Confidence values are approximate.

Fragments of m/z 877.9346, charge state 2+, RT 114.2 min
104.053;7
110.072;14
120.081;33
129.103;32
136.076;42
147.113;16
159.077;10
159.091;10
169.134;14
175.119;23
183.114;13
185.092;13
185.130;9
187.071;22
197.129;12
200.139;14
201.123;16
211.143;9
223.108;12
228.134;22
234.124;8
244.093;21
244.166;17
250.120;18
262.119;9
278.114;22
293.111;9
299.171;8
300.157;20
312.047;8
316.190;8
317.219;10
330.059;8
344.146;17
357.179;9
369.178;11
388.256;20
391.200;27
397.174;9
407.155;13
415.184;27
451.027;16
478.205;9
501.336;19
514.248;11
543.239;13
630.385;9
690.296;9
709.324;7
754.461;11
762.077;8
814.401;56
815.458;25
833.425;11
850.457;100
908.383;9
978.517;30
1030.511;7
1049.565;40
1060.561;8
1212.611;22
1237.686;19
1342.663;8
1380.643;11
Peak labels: 129.103 (y1-H2O), 136.076 (immonium Y), 147.113 (y1), 159.077 (a2), 187.071 (b2), 299.171 (int(ALN)), 300.157 (b3), 317.219 (y3), 357.179 (int(LNE)), 388.256 (y4), 397.174 (b4-NH3), 407.155 (int(NEY)), 501.336 (y5), 543.239 (b5), 630.385 (y6), 815.458 (y8), 978.517 (y9), 1049.565 (y10), 1212.611 (y11)
Candidates:
  DALNEYAYNAEIAGLK: 0.99
Mods: none | Calculated monoisotopic mass: 1753.8523 Da | Cleavages seen: 11 of 15 | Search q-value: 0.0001 | Precursor neutral mass: 1753.855 Da | Residues whose order the peaks leave open: D1-A2, N4-E5, N9-A10, G14-L15

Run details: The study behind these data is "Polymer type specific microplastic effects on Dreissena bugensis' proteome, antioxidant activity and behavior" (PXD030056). Sample species: Dreissena rostriformis bugensis. The sample: material: digestive gland. Protein cleavage by trypsin. Instrument of acquisition: Q Exactive HF-X.